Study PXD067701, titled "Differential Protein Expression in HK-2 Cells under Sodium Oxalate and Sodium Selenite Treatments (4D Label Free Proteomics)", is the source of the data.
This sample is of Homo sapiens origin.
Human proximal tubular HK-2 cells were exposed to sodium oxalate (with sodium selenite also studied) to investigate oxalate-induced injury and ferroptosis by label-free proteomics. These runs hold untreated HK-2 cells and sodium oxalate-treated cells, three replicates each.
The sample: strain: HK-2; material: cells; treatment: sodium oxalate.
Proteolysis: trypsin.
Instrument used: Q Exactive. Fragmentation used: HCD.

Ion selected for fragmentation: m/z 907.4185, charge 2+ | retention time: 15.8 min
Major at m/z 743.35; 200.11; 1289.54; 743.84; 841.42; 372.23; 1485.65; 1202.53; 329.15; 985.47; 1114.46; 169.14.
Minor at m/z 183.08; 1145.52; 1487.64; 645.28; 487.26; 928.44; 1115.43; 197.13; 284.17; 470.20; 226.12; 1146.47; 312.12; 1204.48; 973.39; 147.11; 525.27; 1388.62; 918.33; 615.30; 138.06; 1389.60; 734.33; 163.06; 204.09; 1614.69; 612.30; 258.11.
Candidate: AQEPVSGC[Carbamidomethyl]GSPEQDPQK
P(correct): 0.99
Next best: nothing close
Modifications: carbamidomethylation on C8 | Calculated monoisotopic mass: 1812.7948 Da | Error: +15.2 ppm | Explained intensity: 76% | Observed mass: 1812.822 Da
Peak assignments:
y(1) 147.11
y(3) 372.23
y(4) 487.26
y(5) 615.30
y(7) 841.42
y(8) 928.44
y(9) 985.47
y(11) 1202.53
y(12) 1289.54
y(12)²⁺ 645.28
y(13) 1388.62
y(14) 1485.65
y(14)²⁺ 743.35
y(15) 1614.69
b(2) 200.11
b(3) 329.15
b(5) 525.27
b(6) 612.30
b(10) 973.39
y(14)-H2O²⁺ 734.33
b(2)-NH3 183.08
b(3)-NH3 312.12
PV-CO internal 169.14
PV internal 197.13
PQ internal 226.12
QE internal 258.11